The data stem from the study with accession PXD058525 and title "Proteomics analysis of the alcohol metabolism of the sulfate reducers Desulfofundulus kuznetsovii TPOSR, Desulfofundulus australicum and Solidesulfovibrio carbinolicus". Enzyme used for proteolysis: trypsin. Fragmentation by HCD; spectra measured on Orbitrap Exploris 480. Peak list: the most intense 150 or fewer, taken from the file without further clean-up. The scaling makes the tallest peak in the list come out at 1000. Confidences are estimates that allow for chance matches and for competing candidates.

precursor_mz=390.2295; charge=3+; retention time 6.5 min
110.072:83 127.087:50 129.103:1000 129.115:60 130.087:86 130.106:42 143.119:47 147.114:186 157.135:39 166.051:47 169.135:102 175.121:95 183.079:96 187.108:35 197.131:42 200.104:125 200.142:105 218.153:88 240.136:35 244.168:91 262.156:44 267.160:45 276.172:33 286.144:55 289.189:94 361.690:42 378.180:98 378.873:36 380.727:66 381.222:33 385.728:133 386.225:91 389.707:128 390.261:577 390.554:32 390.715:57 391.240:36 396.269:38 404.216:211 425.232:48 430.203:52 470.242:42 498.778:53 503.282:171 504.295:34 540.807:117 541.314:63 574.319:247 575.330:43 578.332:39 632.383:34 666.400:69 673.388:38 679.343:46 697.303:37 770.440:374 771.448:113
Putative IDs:
1) AQAKPVAVDAAK	99%
Modified residues: none | Chemical formula: C51H89N15O16 | Monoisotopic mass: 1167.6612 Da | Matched intensity: 62% | Backbone bonds with an ion: 9 of 11 | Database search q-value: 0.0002 | Order taken from the database: A1-Q2, A3-K4
Labelled peaks: y1 at 147.114 | y2 at 218.153 | y3 at 289.189 | y4 at 404.216 | y5 at 503.282 | y6 at 574.319 | y7 at 673.388 | y8 at 770.440 | y8^2 at 385.728 | b2 at 200.104 | b7 at 666.400 | y1-H2O at 129.103 | y1-NH3 at 130.087 | y2-H2O at 200.142 | y11-NH3^2 at 540.807 | b2-NH3 at 183.079 | b4-H2O at 381.222 | b5-NH3^2 at 240.136 | b6-NH3 at 578.332 | internal PV-CO at 169.135 | internal PV at 197.131 | internal AVD at 286.144 | y1-H2O iso1 at 130.106 | y11-NH3^2 iso1 at 541.314 | y8 iso1 at 771.448